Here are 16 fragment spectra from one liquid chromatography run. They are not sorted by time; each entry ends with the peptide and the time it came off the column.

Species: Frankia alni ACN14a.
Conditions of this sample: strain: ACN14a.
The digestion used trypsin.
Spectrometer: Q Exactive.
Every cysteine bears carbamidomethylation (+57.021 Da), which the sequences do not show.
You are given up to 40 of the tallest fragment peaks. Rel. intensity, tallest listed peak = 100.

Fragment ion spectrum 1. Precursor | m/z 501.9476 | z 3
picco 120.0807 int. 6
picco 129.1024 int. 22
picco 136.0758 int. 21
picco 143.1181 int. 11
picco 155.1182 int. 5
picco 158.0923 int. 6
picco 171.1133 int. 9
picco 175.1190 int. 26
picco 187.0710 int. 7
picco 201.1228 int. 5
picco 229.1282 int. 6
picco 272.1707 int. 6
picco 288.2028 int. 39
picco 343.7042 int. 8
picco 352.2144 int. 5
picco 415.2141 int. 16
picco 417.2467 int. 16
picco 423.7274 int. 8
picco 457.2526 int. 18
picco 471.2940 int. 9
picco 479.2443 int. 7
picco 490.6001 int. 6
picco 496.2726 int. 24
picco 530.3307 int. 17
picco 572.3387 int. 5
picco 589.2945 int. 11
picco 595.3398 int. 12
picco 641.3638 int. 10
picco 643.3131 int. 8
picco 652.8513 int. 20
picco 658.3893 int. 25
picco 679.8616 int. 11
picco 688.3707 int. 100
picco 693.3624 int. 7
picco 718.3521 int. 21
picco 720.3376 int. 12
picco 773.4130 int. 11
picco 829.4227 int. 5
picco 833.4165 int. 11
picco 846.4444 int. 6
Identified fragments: 120.0807 [Imm-F] | 158.0923 [y1-NH3] | 175.1190 [y1] | 187.0710 [internal AD] | 288.2028 [y2] | 415.2141 [b7-NH3²⁺] | 417.2467 [y3] | 423.7274 [b7²⁺] | 479.2443 [b8-NH3²⁺] | 496.2726 [precursor-NH3³⁺] | 530.3307 [y4] | 595.3398 [y9²⁺] | 641.3638 [y5-NH3] | 652.8513 [y10²⁺] | 658.3893 [y5] | 679.8616 [y11-NH3²⁺] | 688.3707 [y11²⁺] | 773.4130 [y6] | 829.4227 [b7-NH3] | 846.4444 [b7]
Likeliest peptide: KADRFLDQLELR (0.99)
tR = 40.1 min

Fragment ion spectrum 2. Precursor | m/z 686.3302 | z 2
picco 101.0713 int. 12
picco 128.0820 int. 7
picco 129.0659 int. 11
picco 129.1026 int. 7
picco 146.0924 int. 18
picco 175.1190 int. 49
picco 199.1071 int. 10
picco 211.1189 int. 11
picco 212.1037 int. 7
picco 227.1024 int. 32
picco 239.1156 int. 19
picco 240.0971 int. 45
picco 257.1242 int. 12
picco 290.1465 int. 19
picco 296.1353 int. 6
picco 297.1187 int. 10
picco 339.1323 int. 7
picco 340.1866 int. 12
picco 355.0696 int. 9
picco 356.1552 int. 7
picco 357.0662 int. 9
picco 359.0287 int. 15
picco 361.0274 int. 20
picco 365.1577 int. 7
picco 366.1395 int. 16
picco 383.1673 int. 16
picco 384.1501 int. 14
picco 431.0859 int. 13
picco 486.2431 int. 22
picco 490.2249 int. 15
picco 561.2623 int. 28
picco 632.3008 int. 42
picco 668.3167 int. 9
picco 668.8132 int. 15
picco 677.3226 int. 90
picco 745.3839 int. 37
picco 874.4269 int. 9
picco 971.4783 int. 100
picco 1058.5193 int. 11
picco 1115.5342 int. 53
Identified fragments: 101.0713 [a1] | 175.1190 [y1] | 199.1071 [internal PE-CO] | 227.1024 [internal PE] | 239.1156 [b2-H2O] | 240.0971 [b2-NH3] | 257.1242 [b2] | 290.1465 [y2] | 296.1353 [b3-H2O] | 297.1187 [b3-NH3] | 340.1866 [internal PEL] | 383.1673 [b4-H2O] | 384.1501 [b4-NH3] | 486.2431 [y9²⁺] | 490.2249 [y4] | 561.2623 [y5] | 632.3008 [y6] | 677.3226 [precursor-H2O²⁺] | 745.3839 [y7] | 874.4269 [y8] | 971.4783 [y9] | 1058.5193 [y10] | 1115.5342 [y11]
Likeliest peptide: QQGSPELAAAEDR (0.99)
tR = 24.7 min

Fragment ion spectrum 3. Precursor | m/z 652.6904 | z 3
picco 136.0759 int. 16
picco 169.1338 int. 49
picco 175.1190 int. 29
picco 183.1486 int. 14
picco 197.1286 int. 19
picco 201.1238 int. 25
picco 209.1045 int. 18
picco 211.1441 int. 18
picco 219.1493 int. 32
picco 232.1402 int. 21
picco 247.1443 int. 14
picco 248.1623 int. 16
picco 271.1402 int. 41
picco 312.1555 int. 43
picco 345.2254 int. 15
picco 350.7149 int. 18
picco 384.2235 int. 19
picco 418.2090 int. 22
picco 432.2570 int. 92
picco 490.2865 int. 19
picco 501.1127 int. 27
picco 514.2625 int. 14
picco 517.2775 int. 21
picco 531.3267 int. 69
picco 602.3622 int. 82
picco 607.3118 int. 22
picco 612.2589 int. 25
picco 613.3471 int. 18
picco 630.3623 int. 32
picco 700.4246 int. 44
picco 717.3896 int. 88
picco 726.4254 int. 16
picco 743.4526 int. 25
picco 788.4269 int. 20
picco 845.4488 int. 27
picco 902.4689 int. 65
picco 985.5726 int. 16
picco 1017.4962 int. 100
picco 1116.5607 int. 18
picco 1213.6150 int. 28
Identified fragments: 169.1338 [internal PV-CO] | 175.1190 [y1] | 183.1486 [internal LP-CO] | 197.1286 [internal PV] | 201.1238 [internal SL] | 211.1441 [internal LP] | 219.1493 [a2] | 232.1402 [y2] | 247.1443 [b2] | 271.1402 [internal VNG] | 312.1555 [internal PVD] | 345.2254 [y3] | 384.2235 [internal NGVI] | 418.2090 [b4] | 432.2570 [y4] | 517.2775 [b5] | 531.3267 [y5] | 602.3622 [y6] | 607.3118 [y13²⁺] | 630.3623 [b6] | 717.3896 [y7] | 726.4254 [b7-NH3] | 743.4526 [b7] | 788.4269 [y8] | 845.4488 [y9] | 902.4689 [y10] | 1017.4962 [y11] | 1116.5607 [y12] | 1213.6150 [y13]
Likeliest peptide: FVNGVILPVDGGADAVSLGR (0.99)
tR = 55.9 min

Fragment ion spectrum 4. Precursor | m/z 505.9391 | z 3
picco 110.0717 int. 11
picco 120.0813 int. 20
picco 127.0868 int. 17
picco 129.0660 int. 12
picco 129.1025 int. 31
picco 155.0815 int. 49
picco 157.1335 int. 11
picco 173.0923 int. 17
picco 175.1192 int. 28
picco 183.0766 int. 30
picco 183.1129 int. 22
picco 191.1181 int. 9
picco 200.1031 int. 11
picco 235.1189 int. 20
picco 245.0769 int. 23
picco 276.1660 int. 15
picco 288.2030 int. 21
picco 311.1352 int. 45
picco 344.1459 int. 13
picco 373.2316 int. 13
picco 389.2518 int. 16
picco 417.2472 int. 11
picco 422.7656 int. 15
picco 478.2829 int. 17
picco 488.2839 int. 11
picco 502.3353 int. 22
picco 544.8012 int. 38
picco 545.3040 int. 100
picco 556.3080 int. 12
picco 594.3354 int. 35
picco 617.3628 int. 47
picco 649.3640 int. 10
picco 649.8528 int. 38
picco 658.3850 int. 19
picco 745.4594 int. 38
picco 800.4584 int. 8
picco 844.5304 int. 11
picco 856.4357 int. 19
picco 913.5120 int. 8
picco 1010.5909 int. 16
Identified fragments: 173.0923 [a2] | 175.1192 [y1] | 183.0766 [b2-H2O] | 200.1031 [internal AQ] | 245.0769 [internal DE] | 276.1660 [y2] | 311.1352 [b3-H2O] | 344.1459 [internal VDE] | 373.2316 [y6²⁺] | 389.2518 [y3] | 422.7656 [y7²⁺] | 478.2829 [y8-H2O²⁺] | 502.3353 [y4] | 544.8012 [y9²⁺] | 594.3354 [y10²⁺] | 617.3628 [y5] | 649.3640 [y11-H2O²⁺] | 649.8528 [y11-NH3²⁺] | 745.4594 [y6] | 844.5304 [y7]
Likeliest peptide: EAQVDEVKDLITR (0.99)
tR = 43.5 min

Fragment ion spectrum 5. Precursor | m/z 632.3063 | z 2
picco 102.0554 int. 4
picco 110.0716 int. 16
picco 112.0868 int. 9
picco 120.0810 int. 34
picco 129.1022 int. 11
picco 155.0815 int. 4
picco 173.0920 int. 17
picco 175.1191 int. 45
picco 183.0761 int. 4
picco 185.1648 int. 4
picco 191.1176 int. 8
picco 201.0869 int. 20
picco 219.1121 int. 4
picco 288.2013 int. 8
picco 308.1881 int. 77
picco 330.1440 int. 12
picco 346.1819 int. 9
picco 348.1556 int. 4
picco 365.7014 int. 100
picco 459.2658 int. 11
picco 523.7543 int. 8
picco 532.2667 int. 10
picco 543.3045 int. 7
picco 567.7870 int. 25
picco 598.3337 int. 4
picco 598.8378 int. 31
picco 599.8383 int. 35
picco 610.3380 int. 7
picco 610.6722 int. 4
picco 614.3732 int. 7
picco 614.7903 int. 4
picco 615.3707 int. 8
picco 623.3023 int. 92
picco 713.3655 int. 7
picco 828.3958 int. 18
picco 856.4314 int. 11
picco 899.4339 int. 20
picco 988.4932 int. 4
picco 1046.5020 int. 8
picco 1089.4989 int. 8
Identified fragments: 102.0554 [a1] | 112.0868 [Imm-R-NH3] | 120.0810 [Imm-F] | 173.0920 [a2] | 175.1191 [y1] | 183.0761 [b2-H2O] | 191.1176 [internal AF-CO] | 201.0869 [b2] | 219.1121 [internal AF] | 308.1881 [y5²⁺] | 330.1440 [b3-H2O] | 346.1819 [y3] | 348.1556 [b3] | 365.7014 [y6²⁺] | 459.2658 [y4] | 523.7543 [y9-NH3²⁺] | 532.2667 [y9²⁺] | 567.7870 [y10²⁺] | 615.3707 [y5] | 623.3023 [precursor-H2O²⁺] | 713.3655 [y6-NH3] | 828.3958 [y7-NH3] | 899.4339 [y8-NH3] | 1046.5020 [y9-NH3] | 1089.4989 [b10]
Likeliest peptide: EAFADDRINGR (0.99)
tR = 22.3 min

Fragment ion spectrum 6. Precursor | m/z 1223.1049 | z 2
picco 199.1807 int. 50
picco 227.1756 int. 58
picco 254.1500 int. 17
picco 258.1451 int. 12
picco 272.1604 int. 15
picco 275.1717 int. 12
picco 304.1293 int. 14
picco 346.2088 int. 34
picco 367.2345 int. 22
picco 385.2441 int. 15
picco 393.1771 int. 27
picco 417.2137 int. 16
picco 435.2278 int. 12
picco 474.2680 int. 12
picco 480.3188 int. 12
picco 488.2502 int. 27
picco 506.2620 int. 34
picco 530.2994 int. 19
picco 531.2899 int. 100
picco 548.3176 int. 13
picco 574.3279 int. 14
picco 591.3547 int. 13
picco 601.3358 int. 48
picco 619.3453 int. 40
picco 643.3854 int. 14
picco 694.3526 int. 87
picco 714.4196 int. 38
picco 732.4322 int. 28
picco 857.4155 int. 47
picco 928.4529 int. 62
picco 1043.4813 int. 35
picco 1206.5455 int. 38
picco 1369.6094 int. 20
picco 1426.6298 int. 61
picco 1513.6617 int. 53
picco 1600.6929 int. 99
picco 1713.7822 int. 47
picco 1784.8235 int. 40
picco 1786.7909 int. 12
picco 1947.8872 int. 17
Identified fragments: 199.1807 [a2] | 227.1756 [b2] | 254.1500 [internal LGT-H2O] | 258.1451 [y2-NH3] | 272.1604 [internal LGT] | 275.1717 [y2] | 346.2088 [y3] | 385.2441 [internal ILGT] | 393.1771 [internal GTYA] | 435.2278 [internal LGTY] | 474.2680 [y4] | 480.3188 [b5-H2O] | 531.2899 [y5] | 643.3854 [b6-H2O] | 694.3526 [y6] | 714.4196 [b7-H2O] | 732.4322 [b7] | 857.4155 [y7] | 928.4529 [y8] | 1043.4813 [y9] | 1206.5455 [y10] | 1369.6094 [y11] | 1426.6298 [y12] | 1513.6617 [y13] | 1600.6929 [y14] | 1713.7822 [y15] | 1784.8235 [y16] | 1947.8872 [y17]
Likeliest peptide: IILGTYALSSGYYDAYYGQAQK (0.99)
tR = 55.4 min

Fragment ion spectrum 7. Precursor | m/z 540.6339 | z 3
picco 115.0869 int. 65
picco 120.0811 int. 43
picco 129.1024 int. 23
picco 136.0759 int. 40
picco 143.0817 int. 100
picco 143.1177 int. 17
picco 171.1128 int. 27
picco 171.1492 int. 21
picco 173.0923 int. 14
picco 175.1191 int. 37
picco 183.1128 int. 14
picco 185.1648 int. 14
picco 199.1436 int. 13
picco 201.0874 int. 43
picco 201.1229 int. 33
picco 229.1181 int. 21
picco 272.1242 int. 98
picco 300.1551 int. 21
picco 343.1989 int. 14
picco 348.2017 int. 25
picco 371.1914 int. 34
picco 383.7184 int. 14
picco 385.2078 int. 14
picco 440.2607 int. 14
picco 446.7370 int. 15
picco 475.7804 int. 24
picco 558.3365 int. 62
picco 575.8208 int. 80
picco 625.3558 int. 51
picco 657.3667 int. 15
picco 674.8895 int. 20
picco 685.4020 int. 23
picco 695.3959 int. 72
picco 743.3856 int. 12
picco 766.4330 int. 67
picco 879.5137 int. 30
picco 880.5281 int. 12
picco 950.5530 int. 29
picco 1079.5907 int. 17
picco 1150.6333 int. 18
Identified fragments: 115.0869 [a2] | 143.0817 [b2] | 143.1177 [internal VA-CO] | 171.1128 [internal VA] | 171.1492 [internal VV-CO] | 173.0923 [internal AE-CO] | 175.1191 [y1] | 199.1436 [internal VV] | 201.0874 [internal AE] | 201.1229 [internal EV-CO] | 229.1181 [internal EV] | 272.1242 [b3] | 300.1551 [internal AEV] | 343.1989 [a4] | 348.2017 [y6²⁺] | 371.1914 [b4] | 383.7184 [y7²⁺] | 385.2078 [internal AEAL] | 440.2607 [y8²⁺] | 475.7804 [y9²⁺] | 558.3365 [y5] | 575.8208 [y11²⁺] | 625.3558 [y12²⁺] | 674.8895 [y13²⁺] | 695.3959 [y6] | 766.4330 [y7] | 879.5137 [y8] | 950.5530 [y9] | 1079.5907 [y10] | 1150.6333 [y11]
Likeliest peptide: AAEVVAEALAHGVNLR (0.99)
tR = 48.7 min

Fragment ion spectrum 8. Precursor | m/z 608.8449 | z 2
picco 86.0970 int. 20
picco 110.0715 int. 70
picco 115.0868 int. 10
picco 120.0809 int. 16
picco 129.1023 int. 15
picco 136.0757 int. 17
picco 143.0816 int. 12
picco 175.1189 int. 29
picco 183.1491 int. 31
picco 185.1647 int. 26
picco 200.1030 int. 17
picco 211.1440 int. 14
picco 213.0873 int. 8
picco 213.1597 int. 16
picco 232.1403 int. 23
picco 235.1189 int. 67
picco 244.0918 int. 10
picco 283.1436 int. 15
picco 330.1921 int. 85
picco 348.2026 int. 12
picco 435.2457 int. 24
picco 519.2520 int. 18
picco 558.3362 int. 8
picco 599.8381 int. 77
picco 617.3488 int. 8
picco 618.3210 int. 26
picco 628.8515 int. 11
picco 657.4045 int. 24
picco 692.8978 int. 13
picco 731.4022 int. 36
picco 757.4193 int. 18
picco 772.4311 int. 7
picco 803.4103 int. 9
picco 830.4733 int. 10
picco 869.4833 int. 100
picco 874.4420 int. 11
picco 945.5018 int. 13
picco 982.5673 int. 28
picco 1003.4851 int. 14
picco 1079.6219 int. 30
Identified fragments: 86.0970 [Imm-L/I] | 110.0715 [Imm-H] | 115.0868 [internal AA-CO] | 143.0816 [internal AA] | 175.1189 [y1] | 183.1491 [internal PL-CO] | 211.1440 [internal PL] | 213.0873 [internal PD] | 235.1189 [b2] | 330.1921 [b3-H2O] | 348.2026 [b3] | 435.2457 [y8²⁺] | 558.3362 [y5] | 599.8381 [precursor-H2O²⁺] | 657.4045 [y6] | 772.4311 [y7] | 869.4833 [y8] | 982.5673 [y9] | 1079.6219 [y10]
Likeliest peptide: HPLPDVAALQR (0.99)
tR = 33.6 min

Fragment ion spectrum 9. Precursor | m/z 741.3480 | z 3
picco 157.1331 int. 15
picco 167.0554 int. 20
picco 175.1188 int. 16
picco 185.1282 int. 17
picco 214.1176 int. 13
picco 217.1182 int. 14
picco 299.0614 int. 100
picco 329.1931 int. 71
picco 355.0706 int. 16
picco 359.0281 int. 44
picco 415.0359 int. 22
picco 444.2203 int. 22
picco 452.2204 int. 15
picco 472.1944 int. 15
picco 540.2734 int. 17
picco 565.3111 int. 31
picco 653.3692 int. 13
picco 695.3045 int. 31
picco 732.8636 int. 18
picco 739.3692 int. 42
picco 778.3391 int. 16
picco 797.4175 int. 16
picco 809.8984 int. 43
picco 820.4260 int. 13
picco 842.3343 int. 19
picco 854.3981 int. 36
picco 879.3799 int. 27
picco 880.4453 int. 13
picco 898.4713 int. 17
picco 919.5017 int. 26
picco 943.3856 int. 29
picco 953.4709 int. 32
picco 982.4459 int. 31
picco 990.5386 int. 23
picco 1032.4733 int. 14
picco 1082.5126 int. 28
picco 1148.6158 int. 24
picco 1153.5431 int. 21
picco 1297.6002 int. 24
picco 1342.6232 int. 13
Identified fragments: 214.1176 [b2] | 452.2204 [y4] | 472.1944 [y8²⁺] | 565.3111 [b5] | 695.3045 [y6] | 778.3391 [y7-CH4SO] | 820.4260 [b8] | 842.3343 [y7] | 919.5017 [b9] | 943.3856 [y8] | 990.5386 [b10] | 1148.6158 [b12]
Likeliest peptide: VNTIHPTGVATGMTM(ox)NESM(ox)AK (0.99)
tR = 27.2 min

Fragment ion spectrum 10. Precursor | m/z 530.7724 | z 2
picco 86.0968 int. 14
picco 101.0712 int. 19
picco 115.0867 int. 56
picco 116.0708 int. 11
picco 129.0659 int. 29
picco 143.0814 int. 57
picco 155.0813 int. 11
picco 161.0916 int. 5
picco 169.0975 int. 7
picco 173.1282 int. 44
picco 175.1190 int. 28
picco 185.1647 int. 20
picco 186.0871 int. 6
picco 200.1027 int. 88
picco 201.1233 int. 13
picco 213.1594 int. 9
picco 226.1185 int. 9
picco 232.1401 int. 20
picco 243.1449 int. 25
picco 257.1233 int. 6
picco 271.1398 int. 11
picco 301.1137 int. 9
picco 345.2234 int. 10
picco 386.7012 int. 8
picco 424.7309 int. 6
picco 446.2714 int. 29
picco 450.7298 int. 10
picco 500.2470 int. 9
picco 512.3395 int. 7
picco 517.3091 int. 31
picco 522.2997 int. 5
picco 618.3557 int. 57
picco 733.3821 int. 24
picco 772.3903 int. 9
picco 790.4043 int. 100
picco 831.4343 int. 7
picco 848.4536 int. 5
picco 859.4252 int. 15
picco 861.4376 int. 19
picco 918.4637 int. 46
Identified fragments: 86.0968 [Imm-L/I] | 101.0712 [internal AG-CO] | 115.0867 [a2] | 129.0659 [internal AG] | 143.0814 [b2] | 175.1190 [y1] | 186.0871 [internal GAG] | 200.1027 [b3] | 232.1401 [y2] | 243.1449 [a4] | 257.1233 [internal AGAG] | 271.1398 [b4] | 301.1137 [internal GAGD] | 345.2234 [y3] | 386.7012 [y8-H2O²⁺] | 446.2714 [y4] | 450.7298 [y10-H2O²⁺] | 517.3091 [y5] | 618.3557 [y6] | 733.3821 [y7] | 772.3903 [y8-H2O] | 790.4043 [y8] | 861.4376 [y9] | 918.4637 [y10]
Likeliest peptide: AAGAGDTATIGR (0.99)
tR = 17.0 min

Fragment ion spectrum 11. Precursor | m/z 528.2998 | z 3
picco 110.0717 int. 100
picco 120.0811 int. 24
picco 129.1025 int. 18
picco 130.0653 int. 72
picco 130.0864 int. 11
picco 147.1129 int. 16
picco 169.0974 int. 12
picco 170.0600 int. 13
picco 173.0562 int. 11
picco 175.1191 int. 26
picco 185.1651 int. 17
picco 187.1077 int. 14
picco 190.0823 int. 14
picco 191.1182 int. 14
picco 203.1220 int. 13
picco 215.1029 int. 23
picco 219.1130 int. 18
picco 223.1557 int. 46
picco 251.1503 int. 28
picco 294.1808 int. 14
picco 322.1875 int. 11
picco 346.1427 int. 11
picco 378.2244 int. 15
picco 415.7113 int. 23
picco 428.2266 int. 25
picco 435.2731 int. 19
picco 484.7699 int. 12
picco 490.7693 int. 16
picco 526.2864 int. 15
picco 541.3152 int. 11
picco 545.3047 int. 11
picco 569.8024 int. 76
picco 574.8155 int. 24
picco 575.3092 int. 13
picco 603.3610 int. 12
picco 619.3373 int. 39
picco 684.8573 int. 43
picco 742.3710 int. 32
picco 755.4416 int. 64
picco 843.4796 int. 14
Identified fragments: 110.0717 [Imm-H] | 120.0811 [Imm-F] | 129.1025 [y1-H2O] | 130.0864 [y1-NH3] | 147.1129 [y1] | 169.0974 [internal PA] | 191.1182 [internal AF-CO] | 219.1130 [internal AF] | 223.1557 [a2] | 251.1503 [b2] | 294.1808 [y2] | 322.1875 [b3] | 428.2266 [b8²⁺] | 435.2731 [b4] | 484.7699 [b9²⁺] | 490.7693 [y8²⁺] | 526.2864 [y9²⁺] | 541.3152 [b10²⁺] | 574.8155 [y10²⁺] | 603.3610 [b6] | 843.4796 [y7]
Likeliest peptide: HIALPAHDLLHAFK (0.99)
tR = 40.6 min

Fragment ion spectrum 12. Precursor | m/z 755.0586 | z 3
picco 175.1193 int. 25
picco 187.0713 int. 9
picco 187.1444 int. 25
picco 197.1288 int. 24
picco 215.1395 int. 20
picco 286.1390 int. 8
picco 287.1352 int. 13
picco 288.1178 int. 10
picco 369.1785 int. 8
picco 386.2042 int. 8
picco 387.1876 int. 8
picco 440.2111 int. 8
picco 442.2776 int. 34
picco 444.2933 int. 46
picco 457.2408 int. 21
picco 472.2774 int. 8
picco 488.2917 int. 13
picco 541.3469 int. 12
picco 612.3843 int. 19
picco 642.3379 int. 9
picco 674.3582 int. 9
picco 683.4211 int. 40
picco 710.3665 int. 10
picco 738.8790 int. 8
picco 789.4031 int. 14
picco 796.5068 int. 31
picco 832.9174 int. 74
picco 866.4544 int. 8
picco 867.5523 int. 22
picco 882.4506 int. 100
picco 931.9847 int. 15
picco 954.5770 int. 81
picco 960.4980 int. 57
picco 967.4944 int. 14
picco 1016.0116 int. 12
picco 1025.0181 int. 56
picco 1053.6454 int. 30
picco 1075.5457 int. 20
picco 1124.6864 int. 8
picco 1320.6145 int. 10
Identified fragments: 175.1193 [y1] | 187.0713 [internal EG] | 187.1444 [a2] | 197.1288 [b2-H2O] | 215.1395 [b2] | 286.1390 [internal EGV] | 288.1178 [internal TEG] | 387.1876 [internal TEGV] | 444.2933 [y4] | 488.2917 [y8²⁺] | 674.3582 [y11²⁺] | 738.8790 [y12²⁺] | 789.4031 [y13²⁺] | 832.9174 [y14²⁺] | 882.4506 [y15²⁺] | 931.9847 [y16²⁺] | 960.4980 [y17²⁺] | 1016.0116 [y18-H2O²⁺] | 1025.0181 [y18²⁺] | 1075.5457 [y19²⁺]
Likeliest peptide: LTEGVVSTEEQDRFLDVAVR (0.99)
Likely co-fragmented peptide: AVTNAVSAIAAVPAVR (2+), giving 386.2042 [b4] | 442.2776 [y4] | 457.2408 [b5] | 541.3469 [y5] | 612.3843 [y6] | 683.4211 [y7] | 796.5068 [y8] | 954.5770 [y10] | 1053.6454 [y11] | 1124.6864 [y12]
tR = 49.1 min

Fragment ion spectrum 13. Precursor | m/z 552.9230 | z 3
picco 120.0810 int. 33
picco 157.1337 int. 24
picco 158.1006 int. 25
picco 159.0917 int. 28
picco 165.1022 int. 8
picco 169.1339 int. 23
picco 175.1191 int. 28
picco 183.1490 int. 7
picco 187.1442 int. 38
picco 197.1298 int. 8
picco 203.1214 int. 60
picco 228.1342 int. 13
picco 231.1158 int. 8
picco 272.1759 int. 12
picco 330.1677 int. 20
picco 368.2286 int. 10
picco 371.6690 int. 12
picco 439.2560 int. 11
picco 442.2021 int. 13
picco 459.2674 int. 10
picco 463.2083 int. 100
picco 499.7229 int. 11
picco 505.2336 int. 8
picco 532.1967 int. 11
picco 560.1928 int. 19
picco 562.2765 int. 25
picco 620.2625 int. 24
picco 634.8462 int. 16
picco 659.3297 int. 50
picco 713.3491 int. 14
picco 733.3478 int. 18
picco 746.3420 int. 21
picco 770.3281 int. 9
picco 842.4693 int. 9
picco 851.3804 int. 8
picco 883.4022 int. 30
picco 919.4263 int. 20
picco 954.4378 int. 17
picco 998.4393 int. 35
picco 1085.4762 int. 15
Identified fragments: 120.0810 [Imm-F] | 169.1339 [internal PV-CO] | 175.1191 [y1] | 197.1298 [internal PV] | 228.1342 [internal VGA] | 330.1677 [y6²⁺] | 439.2560 [internal PLLD] | 463.2083 [y4] | 499.7229 [b8²⁺] | 532.1967 [a4] | 560.1928 [b4] | 562.2765 [y5] | 659.3297 [y6] | 746.3420 [y13-H2O²⁺] | 770.3281 [b6] | 998.4393 [b8]
Likeliest peptide: FCDHPLLDPVGACR (0.99)
Likely co-fragmented peptide: AIWLDENSR (2+), giving 505.2336 [y4] | 620.2625 [y5] | 733.3478 [y6] | 919.4263 [y7]
tR = 40.1 min

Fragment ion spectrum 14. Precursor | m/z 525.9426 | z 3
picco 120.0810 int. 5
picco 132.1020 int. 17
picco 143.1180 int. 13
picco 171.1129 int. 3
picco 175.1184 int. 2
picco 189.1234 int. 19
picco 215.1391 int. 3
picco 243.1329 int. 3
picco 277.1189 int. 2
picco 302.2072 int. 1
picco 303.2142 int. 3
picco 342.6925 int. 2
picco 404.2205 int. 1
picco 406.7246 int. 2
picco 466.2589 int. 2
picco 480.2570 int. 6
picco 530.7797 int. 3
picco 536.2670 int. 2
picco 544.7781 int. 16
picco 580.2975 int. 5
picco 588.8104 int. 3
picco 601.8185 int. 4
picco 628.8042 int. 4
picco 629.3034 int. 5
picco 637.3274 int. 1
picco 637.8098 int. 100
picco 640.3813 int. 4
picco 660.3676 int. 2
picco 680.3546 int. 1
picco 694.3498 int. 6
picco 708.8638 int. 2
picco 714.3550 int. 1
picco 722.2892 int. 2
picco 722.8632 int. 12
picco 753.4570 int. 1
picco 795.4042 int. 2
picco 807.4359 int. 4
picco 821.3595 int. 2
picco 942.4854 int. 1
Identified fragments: 120.0810 [Imm-F] | 132.1020 [y1] | 171.1129 [y2-H2O] | 189.1234 [y2] | 215.1391 [internal LE-CO] | 243.1329 [internal LE] | 277.1189 [internal FE] | 302.2072 [y3] | 342.6925 [b5²⁺] | 406.7246 [b7²⁺] | 480.2570 [b8²⁺] | 536.2670 [b9-NH3²⁺] | 544.7781 [b9²⁺] | 580.2975 [b10²⁺] | 628.8042 [b11-H2O²⁺] | 629.3034 [b11-NH3²⁺] | 637.8098 [b11²⁺] | 694.3498 [b12²⁺] | 714.3550 [b13-NH3²⁺] | 722.8632 [b13²⁺] | 795.4042 [b7-NH3] | 942.4854 [b8-NH3]
Likeliest peptide: RRLEEGAFEADLGL (0.99)
tR = 48.7 min

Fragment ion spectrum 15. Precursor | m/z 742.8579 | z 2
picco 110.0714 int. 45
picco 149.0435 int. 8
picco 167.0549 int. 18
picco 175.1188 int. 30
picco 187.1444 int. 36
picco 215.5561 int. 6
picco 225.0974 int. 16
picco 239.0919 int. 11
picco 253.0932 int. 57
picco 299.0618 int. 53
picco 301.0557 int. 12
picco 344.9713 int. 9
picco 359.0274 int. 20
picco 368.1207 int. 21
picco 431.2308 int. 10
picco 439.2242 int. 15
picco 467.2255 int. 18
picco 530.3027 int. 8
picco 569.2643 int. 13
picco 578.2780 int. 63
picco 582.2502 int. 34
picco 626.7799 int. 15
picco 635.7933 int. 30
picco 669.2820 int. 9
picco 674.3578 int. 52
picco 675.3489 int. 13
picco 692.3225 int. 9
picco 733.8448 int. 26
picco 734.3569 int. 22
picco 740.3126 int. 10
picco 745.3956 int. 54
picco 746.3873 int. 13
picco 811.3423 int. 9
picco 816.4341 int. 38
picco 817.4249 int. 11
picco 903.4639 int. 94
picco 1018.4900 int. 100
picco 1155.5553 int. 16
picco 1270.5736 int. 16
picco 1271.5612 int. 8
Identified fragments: 110.0714 [Imm-H] | 175.1188 [y1] | 187.1444 [a2] | 225.0974 [internal DH-CO] | 253.0932 [internal DH] | 368.1207 [internal DHD] | 431.2308 [y4] | 467.2255 [b4] | 530.3027 [y5] | 578.2780 [y12²⁺] | 582.2502 [b5] | 626.7799 [y13-H2O²⁺] | 635.7933 [y13²⁺] | 669.2820 [b6] | 674.3578 [y7] | 733.8448 [precursor-H2O²⁺] | 740.3126 [b7] | 745.3956 [y8] | 816.4341 [y9] | 903.4639 [y10] | 1018.4900 [y11] | 1155.5553 [y12] | 1270.5736 [y13]
Likeliest peptide: TLDHDSAAGSVANAR (0.99)
tR = 16.9 min

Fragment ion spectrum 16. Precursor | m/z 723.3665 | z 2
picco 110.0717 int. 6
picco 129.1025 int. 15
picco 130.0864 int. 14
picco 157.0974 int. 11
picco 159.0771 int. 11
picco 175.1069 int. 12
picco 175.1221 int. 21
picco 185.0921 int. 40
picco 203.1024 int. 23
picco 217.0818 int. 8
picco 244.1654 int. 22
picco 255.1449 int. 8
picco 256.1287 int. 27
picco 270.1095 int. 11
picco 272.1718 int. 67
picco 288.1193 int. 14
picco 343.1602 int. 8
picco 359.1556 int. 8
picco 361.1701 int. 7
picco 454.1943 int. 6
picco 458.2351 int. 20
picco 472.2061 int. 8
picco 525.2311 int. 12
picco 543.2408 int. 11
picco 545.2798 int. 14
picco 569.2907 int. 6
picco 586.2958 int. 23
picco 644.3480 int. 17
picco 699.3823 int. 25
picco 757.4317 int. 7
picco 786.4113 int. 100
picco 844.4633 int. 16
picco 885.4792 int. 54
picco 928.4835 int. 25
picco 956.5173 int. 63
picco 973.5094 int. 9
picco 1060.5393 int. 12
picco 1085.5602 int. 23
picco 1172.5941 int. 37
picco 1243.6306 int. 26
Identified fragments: 159.0771 [internal AS] | 175.1069 [a2] | 185.0921 [b2-H2O] | 203.1024 [b2] | 217.0818 [internal SE] | 255.1449 [y2-NH3] | 256.1287 [b3-H2O] | 270.1095 [internal ASE-H2O] | 272.1718 [y2] | 288.1193 [internal ASE] | 343.1602 [b4-H2O] | 359.1556 [internal ASEA] | 361.1701 [b4] | 458.2351 [y4] | 472.2061 [b5-H2O] | 543.2408 [b6-H2O] | 586.2958 [y5] | 699.3823 [y6] | 786.4113 [y7] | 885.4792 [y8] | 956.5173 [y9] | 1085.5602 [y10] | 1172.5941 [y11] | 1243.6306 [y12]
Likeliest peptide: TTASEAVSLQGEPR (0.99)
tR = 29.0 min